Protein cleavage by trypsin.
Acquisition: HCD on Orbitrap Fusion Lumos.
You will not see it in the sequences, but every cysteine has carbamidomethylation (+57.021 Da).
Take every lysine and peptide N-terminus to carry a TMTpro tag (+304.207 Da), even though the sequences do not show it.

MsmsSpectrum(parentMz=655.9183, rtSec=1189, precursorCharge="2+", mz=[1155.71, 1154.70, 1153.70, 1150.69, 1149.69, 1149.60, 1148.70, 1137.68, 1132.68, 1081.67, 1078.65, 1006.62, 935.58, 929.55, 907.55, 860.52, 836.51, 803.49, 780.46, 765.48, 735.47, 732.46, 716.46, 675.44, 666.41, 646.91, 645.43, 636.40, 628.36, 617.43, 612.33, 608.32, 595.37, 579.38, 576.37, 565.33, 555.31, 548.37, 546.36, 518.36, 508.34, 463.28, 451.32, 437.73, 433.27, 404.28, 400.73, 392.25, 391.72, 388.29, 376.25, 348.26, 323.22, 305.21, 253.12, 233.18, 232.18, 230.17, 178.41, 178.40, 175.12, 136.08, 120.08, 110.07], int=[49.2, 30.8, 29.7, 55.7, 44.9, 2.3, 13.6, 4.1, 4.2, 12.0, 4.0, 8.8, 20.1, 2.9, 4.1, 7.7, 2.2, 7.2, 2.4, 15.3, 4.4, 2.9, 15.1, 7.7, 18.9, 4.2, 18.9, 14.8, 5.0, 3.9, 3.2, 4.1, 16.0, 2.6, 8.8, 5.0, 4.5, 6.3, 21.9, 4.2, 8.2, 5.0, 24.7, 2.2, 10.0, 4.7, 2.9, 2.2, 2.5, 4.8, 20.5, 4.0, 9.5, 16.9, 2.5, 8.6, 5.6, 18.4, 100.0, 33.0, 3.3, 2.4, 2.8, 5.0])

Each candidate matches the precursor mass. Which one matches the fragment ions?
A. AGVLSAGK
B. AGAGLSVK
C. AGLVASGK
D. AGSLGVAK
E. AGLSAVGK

Result: C, AGLVASGK.

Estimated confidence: 0.99
Annotated peaks:
| m/z | ion |
|---|---|
| 305.21 | tag ion |
| 348.26 | a1 |
| 376.25 | b1 |
| 433.27 | b2 |
| 451.32 | y1 |
| 508.34 | y2 |
| 518.36 | a3 |
| 546.36 | b3 |
| 595.37 | y3 |
| 617.43 | a4 |
| 645.43 | b4 |
| 646.91 | precursor-18^2+ |
| 666.41 | y4 |
| 716.46 | b5 |
| 765.48 | y5 |
| 803.49 | b6 |
| 860.52 | b7 |
| 935.58 | y7 |